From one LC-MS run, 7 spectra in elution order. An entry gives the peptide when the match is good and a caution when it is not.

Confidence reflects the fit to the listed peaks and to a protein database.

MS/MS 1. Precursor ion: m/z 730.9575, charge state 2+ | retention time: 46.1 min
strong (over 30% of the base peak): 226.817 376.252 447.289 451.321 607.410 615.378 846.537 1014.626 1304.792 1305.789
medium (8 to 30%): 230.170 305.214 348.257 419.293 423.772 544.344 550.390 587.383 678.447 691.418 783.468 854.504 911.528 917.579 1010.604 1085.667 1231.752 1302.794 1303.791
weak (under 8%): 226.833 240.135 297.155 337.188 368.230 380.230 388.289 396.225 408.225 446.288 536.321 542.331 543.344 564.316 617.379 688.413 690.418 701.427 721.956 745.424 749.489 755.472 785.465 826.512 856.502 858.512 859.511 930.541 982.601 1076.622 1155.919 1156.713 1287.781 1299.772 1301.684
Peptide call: (tmtpro)-AAPAPAAGVK(tmtpro) (prob. 99%)
Calculated mass: 1459.9008 Da; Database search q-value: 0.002; Cleavage: one end was not made by the enzyme; Order not fixed by the main ion series: none
Annotation: 240.14 is int. APA | 297.16 is int. PAAG | 305.21 is intact tag | 337.19 is int. APAP | 348.26 is a(1) | 376.25 is b(1) | 396.23 is int. PAAGV | 408.23 is int. PAPAA | 419.29 is a(2) | 423.77 is y(6)^2+ | 447.29 is b(2) | 451.32 is y(1) | 544.34 is b(3) | 550.39 is y(2) | 587.38 is a(4) | 607.41 is y(3) | 615.38 is b(4) | 678.45 is y(4) | 721.96 is p-H2O^2+ | 749.49 is y(5) | 755.47 is a(6) | 783.47 is b(6) | 826.51 is a(7) | 846.54 is y(6) | 854.50 is b(7) | 911.53 is b(8) | 917.58 is y(7) | 982.60 is a(9) | 1010.60 is b(9) | 1014.63 is y(8) | 1085.67 is y(9)

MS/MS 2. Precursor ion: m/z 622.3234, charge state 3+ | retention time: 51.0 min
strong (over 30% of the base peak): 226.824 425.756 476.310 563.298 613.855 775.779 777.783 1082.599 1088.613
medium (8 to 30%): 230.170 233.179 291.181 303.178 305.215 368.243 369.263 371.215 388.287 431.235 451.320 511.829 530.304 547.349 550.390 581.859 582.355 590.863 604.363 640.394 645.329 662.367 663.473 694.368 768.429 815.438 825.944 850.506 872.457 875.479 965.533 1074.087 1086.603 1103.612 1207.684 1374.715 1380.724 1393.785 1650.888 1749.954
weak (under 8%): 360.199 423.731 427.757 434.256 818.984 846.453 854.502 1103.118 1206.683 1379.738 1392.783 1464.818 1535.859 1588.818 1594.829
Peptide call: (tmtpro)-Q(deam)EVTTEGGLDVAGQR (prob. 90%)
Calculated mass: 1863.9499 Da; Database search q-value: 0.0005; Order not fixed by the main ion series: T4-E6, G8-L9, Q14-R15
Annotation: 303.18 is y(2) | 305.22 is intact tag | 360.20 is y(3) | 431.24 is y(4) | 434.26 is b(1) | 530.30 is y(5) | 563.30 is b(2) | 645.33 is y(6) | 662.37 is b(3) | 815.44 is y(8) | 846.45 is b(5)-H2O | 872.46 is y(9)

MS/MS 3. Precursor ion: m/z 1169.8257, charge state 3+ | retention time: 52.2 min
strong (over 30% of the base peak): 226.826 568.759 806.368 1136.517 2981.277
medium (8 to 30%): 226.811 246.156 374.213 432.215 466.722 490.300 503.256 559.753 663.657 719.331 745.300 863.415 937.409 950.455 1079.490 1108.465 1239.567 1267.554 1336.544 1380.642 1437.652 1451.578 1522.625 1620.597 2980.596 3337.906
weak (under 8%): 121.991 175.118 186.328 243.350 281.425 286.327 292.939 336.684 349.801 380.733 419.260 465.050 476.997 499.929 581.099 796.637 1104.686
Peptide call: (tmtpro)-NASNDGSEGMLGAGTGM(ox)DAN(deam)GGNGNMSSEEQAR (prob. 80%); else (tmtpro)-NASNDGSEGMLGAGTGM(ox)DANGGN(deam)GNMSSEEQAR (prob. 10%)
Annotation, assuming the first: 175.12 is y(1) | 246.16 is y(2) | 374.21 is y(3) | 419.26 is b(1) | 490.30 is b(2) | 503.26 is y(4) | 719.33 is y(6) | 806.37 is y(7) | 863.42 is b(6) | 937.41 is y(8) | 950.46 is b(7) | 1079.49 is b(8) | 1108.47 is y(10) | 1136.52 is b(9) | 1239.57 is a(10) | 1267.55 is b(10) | 1336.54 is y(13) | 1380.64 is b(11) | 1437.65 is b(12) | 1451.58 is y(14) | 1522.63 is y(15) | 1620.60 is y(16)-NH3

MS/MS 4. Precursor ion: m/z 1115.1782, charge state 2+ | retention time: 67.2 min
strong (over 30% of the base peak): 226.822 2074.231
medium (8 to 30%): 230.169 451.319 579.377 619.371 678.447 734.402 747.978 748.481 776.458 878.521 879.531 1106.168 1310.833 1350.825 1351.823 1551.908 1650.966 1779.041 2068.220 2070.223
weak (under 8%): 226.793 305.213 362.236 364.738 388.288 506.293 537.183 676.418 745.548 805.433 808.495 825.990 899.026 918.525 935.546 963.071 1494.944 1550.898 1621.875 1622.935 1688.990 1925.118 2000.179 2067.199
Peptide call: (tmtpro)-GSGIDALK(tmtpro)AEVQK(tmtpro) at M+1 (prob. 99%)
Calculated mass: 2227.3358 Da; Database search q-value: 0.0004; Order not fixed by the main ion series: S2-G3, A9-E10
Annotation: 305.21 is intact tag | 362.24 is b(1) | 451.32 is y(1) | 506.29 is b(3) | 579.38 is y(2) | 619.37 is b(4) | 678.45 is y(3) | 734.40 is b(5) | 747.98 is y(8)^2+ | 748.48 is y(8)^2+ isotope | 805.43 is b(6) | 878.52 is y(5) | 879.53 is y(5) isotope | 918.53 is b(7) | 1106.17 is p-NH3^2+ | 1310.83 is y(6) | 1350.83 is b(8) | 1351.82 is b(8) isotope | 1494.94 is y(8) | 1550.90 is b(10) | 1551.91 is b(10) isotope

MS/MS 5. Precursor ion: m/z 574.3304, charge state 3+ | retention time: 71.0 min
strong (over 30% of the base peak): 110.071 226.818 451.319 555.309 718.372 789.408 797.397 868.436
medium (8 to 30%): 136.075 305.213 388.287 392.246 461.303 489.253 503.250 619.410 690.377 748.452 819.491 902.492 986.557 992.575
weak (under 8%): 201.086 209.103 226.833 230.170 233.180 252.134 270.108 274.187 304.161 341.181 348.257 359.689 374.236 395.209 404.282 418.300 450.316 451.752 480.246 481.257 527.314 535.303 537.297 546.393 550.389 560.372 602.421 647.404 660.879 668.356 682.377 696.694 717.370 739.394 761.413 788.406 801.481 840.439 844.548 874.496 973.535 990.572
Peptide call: (tmtpro)-SYYALAES(-h2o)VK(tmtpro) (prob. 90%)
Calculated mass: 1719.9693 Da; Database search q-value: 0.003; Order not fixed by the main ion series: none
Annotation: 136.08 is Imm-Y | 201.09 is int. AE | 270.11 is int. AES(-h2o) | 305.21 is intact tag | 392.25 is b(1) | 451.32 is y(1) | 527.31 is a(2) | 537.30 is b(2)-H2O | 550.39 is y(2) | 555.31 is b(2) | 619.41 is y(3) | 690.38 is a(3) | 718.37 is b(3) | 748.45 is y(4) | 761.41 is a(4) | 789.41 is b(4) | 801.48 is y(5)-H2O | 819.49 is y(5) | 874.50 is a(5) | 902.49 is b(5) | 973.54 is b(6)

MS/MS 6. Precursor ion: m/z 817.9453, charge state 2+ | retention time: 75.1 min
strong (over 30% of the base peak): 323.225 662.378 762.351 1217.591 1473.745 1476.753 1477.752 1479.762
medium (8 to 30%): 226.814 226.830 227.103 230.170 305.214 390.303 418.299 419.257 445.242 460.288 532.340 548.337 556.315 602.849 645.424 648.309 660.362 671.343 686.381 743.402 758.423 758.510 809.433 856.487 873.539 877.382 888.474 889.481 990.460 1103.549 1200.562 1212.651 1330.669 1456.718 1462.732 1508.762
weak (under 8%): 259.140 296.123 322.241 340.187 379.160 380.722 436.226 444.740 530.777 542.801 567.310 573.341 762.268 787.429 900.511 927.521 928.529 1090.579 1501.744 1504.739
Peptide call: (tmtpro)-INLLDD(-h2o)NQFTR (prob. 90%)
Calculated mass: 1633.8749 Da; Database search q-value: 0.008; Order not fixed by the main ion series: D6-Q8, F9-R11
Annotation: 259.14 is y(2)-NH3 | 305.21 is intact tag | 390.30 is a(1) | 418.30 is b(1) | 532.34 is b(2) | 645.42 is b(3) | 648.31 is y(5)-NH3 | 758.51 is b(4) | 762.35 is y(6) | 809.43 is p-NH3^2+ | 873.54 is b(5) | 877.38 is y(7) | 990.46 is y(8) | 1103.55 is y(9) | 1200.56 is y(10)-NH3 | 1212.65 is b(8) | 1217.59 is y(10)

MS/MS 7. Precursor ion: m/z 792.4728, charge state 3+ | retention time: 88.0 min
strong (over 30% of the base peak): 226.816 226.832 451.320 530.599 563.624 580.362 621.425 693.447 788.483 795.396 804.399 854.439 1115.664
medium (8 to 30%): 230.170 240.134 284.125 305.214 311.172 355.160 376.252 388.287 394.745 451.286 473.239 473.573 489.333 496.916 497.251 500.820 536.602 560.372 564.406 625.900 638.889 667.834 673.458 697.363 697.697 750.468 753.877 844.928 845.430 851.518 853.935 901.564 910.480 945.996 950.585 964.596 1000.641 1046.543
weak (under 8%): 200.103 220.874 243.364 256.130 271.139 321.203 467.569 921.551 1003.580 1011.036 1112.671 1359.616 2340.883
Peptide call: (tmtpro)-ALAIN(deam)LVDPAAAGTVIEK(tmtpro) (prob. 99%)
Calculated mass: 2374.3969 Da; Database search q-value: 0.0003; Order not fixed by the main ion series: P9-A12, G13-V15
Annotation: 200.10 is int. AAG | 240.13 is int. PAA | 271.14 is int. AAAG | 284.13 is int. DPA | 305.21 is intact tag | 311.17 is int. PAAA | 355.16 is int. DPAA | 376.25 is b(1) | 451.32 is y(1) | 489.33 is b(2) | 560.37 is b(3) | 580.36 is y(2) | 673.46 is b(4) | 693.45 is y(3) | 788.48 is b(5) | 901.56 is b(6) | 950.59 is y(6) | 1000.64 is b(7) | 1115.66 is b(8)

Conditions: The protein sample was treated with trypsin for digestion. Note that the instrument was Orbitrap Fusion Lumos.